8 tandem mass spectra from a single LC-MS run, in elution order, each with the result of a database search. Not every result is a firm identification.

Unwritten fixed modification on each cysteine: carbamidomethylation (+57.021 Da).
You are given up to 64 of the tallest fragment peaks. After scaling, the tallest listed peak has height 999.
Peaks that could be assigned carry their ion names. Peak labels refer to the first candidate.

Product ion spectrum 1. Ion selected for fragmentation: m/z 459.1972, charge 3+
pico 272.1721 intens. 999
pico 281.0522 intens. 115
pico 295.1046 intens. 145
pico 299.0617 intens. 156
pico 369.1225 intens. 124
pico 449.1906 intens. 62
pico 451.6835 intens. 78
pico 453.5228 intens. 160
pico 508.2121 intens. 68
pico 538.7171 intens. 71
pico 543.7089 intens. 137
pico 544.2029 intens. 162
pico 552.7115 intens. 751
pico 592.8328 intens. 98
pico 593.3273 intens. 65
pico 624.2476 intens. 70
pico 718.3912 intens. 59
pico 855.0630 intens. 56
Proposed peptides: no confident match

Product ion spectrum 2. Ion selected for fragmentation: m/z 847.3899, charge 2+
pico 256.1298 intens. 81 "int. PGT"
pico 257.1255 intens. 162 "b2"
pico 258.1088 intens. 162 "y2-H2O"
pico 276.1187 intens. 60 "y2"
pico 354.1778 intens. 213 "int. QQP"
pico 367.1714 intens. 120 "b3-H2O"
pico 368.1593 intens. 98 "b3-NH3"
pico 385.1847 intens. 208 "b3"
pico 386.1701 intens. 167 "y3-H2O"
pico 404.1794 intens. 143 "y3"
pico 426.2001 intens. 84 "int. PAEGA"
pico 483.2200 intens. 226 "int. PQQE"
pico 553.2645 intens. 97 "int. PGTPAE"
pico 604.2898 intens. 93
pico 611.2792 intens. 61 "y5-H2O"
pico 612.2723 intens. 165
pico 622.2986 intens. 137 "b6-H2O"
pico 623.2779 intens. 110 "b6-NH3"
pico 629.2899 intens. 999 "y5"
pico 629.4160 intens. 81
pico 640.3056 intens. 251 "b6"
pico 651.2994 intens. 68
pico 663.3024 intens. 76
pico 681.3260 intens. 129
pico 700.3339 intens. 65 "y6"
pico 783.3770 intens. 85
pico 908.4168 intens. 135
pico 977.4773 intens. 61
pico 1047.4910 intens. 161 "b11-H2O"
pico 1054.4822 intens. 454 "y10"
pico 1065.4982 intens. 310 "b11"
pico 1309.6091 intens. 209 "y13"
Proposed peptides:
1) QQQPGTPAEGAPQQEQ [0.90]
Modified residues: none
Intensity explained: 84%
Cleavages seen: 7 of 15
Taxon: Myxococcus xanthus
Cleavage: one end was not made by the enzyme
Order not fixed by the main ion series: P4-T6, P7-G10, P12-Q13, E15-Q16

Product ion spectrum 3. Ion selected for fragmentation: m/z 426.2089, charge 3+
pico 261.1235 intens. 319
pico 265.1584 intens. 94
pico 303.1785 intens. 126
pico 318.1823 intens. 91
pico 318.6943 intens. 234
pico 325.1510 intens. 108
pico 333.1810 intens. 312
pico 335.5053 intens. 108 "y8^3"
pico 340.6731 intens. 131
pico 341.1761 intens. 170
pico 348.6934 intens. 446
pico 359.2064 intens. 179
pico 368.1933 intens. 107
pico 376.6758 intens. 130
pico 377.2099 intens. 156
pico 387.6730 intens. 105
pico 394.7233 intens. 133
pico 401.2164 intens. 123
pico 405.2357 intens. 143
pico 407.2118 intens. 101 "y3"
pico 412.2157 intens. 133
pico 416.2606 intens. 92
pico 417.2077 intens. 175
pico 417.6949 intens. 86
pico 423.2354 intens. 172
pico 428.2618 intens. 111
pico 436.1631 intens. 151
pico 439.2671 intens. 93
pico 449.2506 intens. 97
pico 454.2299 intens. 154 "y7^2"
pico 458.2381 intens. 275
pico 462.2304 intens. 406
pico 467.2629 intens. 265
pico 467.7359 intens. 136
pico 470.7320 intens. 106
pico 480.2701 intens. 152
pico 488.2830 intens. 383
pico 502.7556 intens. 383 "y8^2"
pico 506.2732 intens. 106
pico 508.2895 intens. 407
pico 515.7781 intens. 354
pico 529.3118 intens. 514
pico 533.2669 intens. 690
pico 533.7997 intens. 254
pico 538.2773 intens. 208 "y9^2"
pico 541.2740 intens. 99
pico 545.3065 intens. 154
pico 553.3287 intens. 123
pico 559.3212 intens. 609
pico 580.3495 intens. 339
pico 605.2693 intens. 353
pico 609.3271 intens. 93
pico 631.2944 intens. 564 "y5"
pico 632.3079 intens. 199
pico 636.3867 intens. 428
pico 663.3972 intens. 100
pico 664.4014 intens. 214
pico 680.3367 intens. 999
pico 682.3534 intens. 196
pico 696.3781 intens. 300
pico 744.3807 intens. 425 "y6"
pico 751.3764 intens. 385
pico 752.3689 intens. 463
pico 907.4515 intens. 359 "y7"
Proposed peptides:
1) SNAPYISHTMR [0.90]
Modified residues: none
Intensity explained: 15%
Cleavages seen: 6 of 10
Taxon: Myxococcus xanthus
Cleavage: one end was not made by the enzyme
Order not fixed by the main ion series: S1-N2, S7-H8, T9-R11

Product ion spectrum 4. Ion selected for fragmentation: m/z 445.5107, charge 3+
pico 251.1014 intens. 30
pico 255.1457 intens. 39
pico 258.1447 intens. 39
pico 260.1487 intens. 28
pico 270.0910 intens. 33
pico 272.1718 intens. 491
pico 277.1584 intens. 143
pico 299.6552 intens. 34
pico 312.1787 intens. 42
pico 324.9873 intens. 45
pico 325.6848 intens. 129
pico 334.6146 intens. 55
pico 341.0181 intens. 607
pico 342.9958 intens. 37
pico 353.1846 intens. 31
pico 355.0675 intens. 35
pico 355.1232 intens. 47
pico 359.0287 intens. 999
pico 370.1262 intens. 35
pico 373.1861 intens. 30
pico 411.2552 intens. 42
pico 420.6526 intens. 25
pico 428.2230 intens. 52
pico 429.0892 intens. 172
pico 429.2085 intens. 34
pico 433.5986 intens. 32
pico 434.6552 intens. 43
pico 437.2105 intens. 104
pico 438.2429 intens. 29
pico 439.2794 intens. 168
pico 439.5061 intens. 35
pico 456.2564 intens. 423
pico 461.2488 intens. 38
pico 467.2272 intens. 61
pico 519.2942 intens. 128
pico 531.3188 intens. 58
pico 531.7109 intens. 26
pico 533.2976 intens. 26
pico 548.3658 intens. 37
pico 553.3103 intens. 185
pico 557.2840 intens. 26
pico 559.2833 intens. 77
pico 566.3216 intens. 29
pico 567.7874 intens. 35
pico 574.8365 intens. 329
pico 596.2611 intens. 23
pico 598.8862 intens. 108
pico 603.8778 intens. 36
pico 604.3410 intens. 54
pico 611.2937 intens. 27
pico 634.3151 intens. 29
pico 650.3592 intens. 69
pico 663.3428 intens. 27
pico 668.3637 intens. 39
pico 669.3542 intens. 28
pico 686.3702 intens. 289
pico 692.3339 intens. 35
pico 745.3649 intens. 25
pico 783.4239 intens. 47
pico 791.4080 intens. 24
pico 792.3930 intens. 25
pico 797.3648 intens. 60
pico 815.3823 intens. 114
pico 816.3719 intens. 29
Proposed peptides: no confident match

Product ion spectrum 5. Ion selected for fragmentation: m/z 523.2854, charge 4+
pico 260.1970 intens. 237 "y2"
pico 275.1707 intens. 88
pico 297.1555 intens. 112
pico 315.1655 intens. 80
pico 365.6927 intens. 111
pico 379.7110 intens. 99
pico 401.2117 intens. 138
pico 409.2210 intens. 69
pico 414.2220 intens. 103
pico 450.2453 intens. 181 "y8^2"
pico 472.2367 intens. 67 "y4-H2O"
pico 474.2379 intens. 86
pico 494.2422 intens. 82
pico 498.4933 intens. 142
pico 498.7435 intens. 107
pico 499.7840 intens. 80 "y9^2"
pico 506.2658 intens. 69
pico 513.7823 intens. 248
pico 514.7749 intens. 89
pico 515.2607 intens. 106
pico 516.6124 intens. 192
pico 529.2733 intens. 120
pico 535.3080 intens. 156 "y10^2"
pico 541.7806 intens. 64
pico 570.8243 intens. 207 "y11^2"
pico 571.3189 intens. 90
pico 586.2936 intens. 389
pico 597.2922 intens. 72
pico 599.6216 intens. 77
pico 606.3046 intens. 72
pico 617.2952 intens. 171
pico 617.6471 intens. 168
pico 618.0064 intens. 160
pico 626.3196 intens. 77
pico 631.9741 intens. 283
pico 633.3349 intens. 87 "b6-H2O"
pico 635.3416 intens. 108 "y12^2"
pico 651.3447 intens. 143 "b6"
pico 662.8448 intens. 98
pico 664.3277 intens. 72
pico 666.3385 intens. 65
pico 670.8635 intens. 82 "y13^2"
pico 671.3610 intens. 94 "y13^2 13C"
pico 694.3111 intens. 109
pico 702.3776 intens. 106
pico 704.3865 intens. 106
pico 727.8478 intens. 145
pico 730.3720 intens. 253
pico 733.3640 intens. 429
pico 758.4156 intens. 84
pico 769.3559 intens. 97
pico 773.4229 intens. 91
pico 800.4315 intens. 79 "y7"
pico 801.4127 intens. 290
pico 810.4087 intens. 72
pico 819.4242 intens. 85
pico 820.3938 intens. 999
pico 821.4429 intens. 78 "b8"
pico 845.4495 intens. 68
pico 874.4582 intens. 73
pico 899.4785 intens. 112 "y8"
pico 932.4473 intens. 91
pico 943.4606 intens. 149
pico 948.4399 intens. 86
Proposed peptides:
1) LVAHETVAEAAVVGRPDDLK [0.90]
Modified residues: none
Intensity explained: 19%
Cleavages seen: 9 of 19
Taxon: Myxococcus xanthus
Cleavage: one end was not made by the enzyme
Order not fixed by the main ion series: L1-T6, G14-D18, L19-K20

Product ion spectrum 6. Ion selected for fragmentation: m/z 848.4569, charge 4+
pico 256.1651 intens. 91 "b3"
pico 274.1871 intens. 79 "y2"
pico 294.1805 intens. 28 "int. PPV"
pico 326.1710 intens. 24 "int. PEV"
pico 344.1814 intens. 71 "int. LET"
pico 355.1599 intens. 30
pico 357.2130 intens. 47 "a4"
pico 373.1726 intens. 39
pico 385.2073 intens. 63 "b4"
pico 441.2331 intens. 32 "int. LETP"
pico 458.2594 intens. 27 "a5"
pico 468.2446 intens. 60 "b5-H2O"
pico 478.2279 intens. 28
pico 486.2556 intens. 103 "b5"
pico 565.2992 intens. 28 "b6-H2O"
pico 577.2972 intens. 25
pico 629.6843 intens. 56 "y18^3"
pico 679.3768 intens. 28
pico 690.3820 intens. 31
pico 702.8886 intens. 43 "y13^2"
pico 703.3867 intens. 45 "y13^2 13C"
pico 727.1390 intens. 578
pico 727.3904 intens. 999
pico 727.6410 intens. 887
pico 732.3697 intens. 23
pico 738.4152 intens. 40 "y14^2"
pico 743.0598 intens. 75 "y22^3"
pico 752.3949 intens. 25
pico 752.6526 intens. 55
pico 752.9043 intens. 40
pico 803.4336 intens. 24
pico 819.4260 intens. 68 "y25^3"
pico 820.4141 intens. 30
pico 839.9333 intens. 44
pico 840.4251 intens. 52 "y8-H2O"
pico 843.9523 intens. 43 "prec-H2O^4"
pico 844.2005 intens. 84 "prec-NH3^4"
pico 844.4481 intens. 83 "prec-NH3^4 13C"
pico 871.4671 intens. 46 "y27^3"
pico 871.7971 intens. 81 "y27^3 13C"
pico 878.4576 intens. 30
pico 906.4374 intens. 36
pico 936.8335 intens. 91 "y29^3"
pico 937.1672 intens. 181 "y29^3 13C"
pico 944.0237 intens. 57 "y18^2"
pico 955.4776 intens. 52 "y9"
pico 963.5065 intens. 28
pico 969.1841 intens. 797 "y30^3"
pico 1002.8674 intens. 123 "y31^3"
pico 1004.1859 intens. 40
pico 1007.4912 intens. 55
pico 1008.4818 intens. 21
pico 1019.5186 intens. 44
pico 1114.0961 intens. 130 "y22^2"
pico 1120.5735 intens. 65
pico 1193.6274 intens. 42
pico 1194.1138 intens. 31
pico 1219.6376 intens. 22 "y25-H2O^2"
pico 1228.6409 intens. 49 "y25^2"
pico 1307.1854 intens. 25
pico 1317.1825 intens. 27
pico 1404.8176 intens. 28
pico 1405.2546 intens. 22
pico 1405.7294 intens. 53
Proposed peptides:
1) AALETPPVGVAGTPGGEPGKEAPLPK[Methyl]PAESAPEVR [0.35]

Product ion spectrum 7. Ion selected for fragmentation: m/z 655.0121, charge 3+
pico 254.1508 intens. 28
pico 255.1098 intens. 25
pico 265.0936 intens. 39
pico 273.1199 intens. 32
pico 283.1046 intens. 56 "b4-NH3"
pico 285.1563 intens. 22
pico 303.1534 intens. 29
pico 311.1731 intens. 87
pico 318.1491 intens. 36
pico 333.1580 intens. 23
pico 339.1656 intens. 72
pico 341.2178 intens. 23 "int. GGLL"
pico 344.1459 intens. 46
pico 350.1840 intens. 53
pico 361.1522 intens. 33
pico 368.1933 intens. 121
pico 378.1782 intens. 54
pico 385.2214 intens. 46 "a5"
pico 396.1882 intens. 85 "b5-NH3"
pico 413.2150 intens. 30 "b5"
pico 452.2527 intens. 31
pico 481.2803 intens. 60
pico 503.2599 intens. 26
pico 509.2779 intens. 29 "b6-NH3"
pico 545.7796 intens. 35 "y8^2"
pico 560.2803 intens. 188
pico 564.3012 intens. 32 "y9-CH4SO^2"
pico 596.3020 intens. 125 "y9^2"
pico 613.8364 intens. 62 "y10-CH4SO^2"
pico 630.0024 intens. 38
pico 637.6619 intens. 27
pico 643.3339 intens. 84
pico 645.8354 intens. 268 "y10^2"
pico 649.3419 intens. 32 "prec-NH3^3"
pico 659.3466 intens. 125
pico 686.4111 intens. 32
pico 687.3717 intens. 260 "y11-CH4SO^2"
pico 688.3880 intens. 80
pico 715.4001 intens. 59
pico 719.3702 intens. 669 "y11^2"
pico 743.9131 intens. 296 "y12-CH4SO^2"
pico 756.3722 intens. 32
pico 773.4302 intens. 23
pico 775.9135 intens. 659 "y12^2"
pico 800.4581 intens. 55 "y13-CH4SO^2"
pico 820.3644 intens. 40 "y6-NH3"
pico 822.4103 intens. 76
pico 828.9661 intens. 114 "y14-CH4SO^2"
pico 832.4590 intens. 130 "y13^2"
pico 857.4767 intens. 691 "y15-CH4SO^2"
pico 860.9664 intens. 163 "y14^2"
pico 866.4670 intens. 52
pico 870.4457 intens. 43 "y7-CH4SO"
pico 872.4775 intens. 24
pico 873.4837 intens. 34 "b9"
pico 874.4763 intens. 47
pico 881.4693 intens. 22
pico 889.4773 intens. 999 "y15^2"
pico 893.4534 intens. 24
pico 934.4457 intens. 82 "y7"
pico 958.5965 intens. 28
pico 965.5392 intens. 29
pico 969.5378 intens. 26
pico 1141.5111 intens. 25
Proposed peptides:
1) GQGGLLFVTRPW[Dioxidation]PSM[Oxidation]LR [0.80]

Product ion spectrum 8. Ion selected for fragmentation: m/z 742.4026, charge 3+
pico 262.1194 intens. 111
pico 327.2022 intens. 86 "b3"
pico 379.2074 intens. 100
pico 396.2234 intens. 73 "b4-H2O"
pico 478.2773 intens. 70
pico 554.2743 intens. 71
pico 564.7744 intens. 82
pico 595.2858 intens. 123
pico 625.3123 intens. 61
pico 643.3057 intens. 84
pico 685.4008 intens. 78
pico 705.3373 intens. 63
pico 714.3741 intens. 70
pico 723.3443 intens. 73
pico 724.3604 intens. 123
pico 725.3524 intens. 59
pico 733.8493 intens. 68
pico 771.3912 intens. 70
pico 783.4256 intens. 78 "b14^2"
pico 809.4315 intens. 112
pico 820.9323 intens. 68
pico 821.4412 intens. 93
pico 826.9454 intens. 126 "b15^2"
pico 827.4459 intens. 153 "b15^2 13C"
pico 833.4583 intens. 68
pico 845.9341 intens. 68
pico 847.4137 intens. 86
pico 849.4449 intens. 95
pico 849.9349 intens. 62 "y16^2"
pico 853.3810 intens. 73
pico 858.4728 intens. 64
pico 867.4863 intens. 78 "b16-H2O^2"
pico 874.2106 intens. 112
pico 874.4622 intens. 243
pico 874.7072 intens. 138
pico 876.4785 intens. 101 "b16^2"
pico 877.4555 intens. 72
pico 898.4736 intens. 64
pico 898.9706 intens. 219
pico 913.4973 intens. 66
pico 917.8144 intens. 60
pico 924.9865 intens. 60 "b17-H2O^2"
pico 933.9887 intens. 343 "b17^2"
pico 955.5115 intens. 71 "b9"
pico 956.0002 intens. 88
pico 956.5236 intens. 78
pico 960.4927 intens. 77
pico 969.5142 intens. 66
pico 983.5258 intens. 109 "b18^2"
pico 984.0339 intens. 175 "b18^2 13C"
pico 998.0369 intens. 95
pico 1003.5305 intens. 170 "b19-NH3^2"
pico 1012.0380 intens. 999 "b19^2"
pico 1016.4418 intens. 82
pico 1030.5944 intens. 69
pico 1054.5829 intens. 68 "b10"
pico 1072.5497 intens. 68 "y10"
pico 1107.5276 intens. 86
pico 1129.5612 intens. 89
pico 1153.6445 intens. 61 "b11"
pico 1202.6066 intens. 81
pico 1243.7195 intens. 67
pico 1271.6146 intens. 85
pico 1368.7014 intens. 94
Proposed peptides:
1) INVSLQGDKVVQFHSVDVGIA [0.99]
Modified residues: none
Intensity explained: 41%
Cleavages seen: 11 of 20
Taxon: Myxococcus xanthus
Cleavage: one end was not made by the enzyme
Order not fixed by the main ion series: I1-V3, S4-L5, Q6-K9, Q12-H14, I20-A21

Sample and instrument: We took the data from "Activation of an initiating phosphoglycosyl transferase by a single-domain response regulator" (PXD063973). Sample source (organism): Myxococcus xanthus DK 1622. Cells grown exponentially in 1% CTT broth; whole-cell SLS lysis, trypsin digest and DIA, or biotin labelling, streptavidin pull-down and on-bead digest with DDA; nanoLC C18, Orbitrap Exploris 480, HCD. Experimental condition: strain: DK1622 background; material: cells. Proteolytic enzyme: trypsin. Instrument = Orbitrap Exploris 480; fragmentation = HCD.